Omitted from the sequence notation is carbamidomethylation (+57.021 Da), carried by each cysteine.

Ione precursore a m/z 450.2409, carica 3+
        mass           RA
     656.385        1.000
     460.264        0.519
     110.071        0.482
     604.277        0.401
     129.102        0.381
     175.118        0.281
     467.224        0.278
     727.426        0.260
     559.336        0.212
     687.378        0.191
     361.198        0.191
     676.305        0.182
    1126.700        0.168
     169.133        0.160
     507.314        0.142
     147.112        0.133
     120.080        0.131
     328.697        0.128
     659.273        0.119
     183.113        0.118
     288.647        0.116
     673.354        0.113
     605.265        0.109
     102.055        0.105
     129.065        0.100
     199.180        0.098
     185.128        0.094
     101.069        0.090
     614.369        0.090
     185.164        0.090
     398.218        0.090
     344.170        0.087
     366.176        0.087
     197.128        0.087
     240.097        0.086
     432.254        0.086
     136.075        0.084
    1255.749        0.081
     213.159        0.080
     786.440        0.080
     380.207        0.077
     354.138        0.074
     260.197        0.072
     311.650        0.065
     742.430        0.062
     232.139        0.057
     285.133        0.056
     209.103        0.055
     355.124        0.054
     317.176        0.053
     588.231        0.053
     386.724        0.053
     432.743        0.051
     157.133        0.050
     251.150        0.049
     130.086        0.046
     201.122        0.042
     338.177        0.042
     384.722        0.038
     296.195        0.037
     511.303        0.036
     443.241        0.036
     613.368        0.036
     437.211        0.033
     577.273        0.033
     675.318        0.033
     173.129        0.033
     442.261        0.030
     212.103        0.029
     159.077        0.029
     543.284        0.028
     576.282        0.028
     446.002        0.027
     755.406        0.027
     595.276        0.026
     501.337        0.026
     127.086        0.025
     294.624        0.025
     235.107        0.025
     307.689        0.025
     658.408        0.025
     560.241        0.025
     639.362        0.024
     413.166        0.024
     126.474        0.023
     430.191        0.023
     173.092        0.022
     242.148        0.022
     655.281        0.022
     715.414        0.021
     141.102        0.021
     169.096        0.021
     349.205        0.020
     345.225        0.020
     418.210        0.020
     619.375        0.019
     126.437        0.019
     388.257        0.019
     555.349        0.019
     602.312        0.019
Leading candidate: QQDLHAPVVWR (prob. 0.99)
Mods: none | Error: -2.9 ppm | Share of listed intensity explained: 55% | Bond coverage: 7 of 10 | Source protein: Uncharacterized protein (SMACR_00073, A0A8S8ZF66) | Residues: 301-311 | Measured neutral mass: 1347.701 Da | Order not fixed by the main ion series: Q1-L4
Marked peaks: 175.118 y1, 361.198 y2, 460.264 y3, 559.336 y4, 656.385 y5, 328.697 y5++, 727.426 y6, 432.743 y7++, 311.650 b5++, 344.170 y2-NH3, 443.241 y3-NH3, 639.362 y5-NH3, 602.312 y10-NH3++, 240.097 b2-NH3, 354.138 b3-H2O, 355.124 b3-NH3, 467.224 b4-H2O, 604.277 b5-H2O, 605.265 b5-NH3, 675.318 b6-H2O, 676.305 b6-NH3, 101.069 a1, 141.102 int. AP-CO, 169.096 int. AP, 169.133 int. PV-CO, 197.128 int. PV, 209.103 int. HA, 251.150 int. LH, 296.195 int. PVV, 366.176 int. DLH, 437.211 int. DLHA, 110.071 H immonium

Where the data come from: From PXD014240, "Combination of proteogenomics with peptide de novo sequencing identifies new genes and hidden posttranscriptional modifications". Sample: Sordaria macrospora. Conditions of this sample: strain: R19027 (wild type); genotype: wild type; genome: PRJNA391581; material: mycelium; time: 7 days; medium: BMM liquid medium; method: trypsin digestion, pH 8. Peptides were produced with trypsin as the protease.